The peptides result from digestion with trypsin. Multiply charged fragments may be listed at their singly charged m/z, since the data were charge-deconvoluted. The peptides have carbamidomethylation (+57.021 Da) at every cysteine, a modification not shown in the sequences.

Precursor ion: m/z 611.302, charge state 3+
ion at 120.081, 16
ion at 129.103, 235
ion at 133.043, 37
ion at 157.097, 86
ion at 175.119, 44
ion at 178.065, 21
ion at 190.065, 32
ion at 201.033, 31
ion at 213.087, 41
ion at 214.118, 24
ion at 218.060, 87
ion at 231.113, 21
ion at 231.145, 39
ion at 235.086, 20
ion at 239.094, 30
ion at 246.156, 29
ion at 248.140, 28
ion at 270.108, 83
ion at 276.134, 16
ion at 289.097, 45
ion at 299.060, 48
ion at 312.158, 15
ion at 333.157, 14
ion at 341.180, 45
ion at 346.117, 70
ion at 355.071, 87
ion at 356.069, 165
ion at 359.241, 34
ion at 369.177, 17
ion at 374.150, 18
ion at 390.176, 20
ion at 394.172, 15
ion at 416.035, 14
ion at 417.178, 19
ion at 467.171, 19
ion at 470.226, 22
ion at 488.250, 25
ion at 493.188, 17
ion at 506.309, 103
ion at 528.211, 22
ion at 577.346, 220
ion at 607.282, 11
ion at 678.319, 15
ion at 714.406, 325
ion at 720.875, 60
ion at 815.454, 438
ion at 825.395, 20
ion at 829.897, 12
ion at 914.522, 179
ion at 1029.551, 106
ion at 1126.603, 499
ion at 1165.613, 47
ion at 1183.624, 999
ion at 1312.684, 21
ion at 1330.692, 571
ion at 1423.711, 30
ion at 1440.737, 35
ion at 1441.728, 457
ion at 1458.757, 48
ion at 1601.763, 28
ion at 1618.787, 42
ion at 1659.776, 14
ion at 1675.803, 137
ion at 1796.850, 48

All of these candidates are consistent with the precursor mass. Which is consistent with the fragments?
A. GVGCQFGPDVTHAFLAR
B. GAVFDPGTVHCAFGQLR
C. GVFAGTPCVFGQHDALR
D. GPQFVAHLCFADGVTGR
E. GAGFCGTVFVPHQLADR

Select A (GVGCQFGPDVTHAFLAR).

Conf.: 0.99
Fragment annotation:
- 175.119: y1
- 246.156: y2
- 359.241: y3
- 506.309: y4
- 577.346: y5
- 714.406: y6
- 815.454: y7
- 914.522: y8
- 1029.551: y9
- 1126.603: y10
- 1183.624: y11
- 1330.692: y12
- 1458.757: y13
- 1618.787: y14
- 1675.803: y15
- 157.097: b2
- 214.118: b3
- 374.150: b4
- 1165.613: y11-H2O
- 1312.684: y12-H2O
- 1440.737: y13-H2O
- 1441.728: y13-NH3
- 720.875: y13-H2O²⁺
- 1601.763: y14-NH3
- 829.897: y15-NH3²⁺
- 129.103: a2
- 190.065: GC-CO internal
- 213.087: PD internal
- 218.060: GC internal
- 248.140: QF-CO internal
- 270.108: GPD internal
- 276.134: QF internal
- 289.097: CQ internal
- 312.158: PDV internal
- 333.157: QFG internal
- 346.117: GCQ internal
- 369.177: GPDV internal
- 417.178: FGPD internal
- 493.188: GCQF internal
- 120.081: immonium F
- 133.043: immonium C(cam)